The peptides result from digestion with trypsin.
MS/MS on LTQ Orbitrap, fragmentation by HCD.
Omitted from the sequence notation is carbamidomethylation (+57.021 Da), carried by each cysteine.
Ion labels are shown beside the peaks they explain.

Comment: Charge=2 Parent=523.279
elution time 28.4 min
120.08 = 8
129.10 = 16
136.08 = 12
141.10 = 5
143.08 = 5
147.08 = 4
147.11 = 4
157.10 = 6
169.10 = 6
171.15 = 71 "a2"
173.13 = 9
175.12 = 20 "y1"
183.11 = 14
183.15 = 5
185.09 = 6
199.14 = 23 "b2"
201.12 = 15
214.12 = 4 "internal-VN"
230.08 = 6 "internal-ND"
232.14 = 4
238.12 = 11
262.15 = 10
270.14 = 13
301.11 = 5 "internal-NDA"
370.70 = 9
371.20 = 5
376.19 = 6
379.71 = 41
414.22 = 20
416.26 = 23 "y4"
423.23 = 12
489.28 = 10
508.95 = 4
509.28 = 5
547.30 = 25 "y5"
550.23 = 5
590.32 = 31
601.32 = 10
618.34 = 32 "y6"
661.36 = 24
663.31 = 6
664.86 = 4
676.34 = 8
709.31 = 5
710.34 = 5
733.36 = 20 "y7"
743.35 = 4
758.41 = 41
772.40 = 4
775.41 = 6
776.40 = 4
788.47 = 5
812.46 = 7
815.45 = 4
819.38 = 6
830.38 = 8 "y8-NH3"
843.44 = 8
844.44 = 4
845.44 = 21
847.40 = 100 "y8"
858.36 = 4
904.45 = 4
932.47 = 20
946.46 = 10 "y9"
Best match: VVNDAMGALR (secure, 99%)
Calculated mass: 1044.5386 Da
Matched intensity: 41%
Cleavages seen: 7 of 9
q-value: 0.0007
Stretches of unproven order: G7-L9
Probably co-isolated: LSSPATLNSR/2 at m/z 523.28, with b2 = 201.12, y2 = 262.15, y3 = 376.19, y4 = 489.28, y5 = 590.32, y6 = 661.36, y7 = 758.41, y8 = 845.44, y9 = 932.47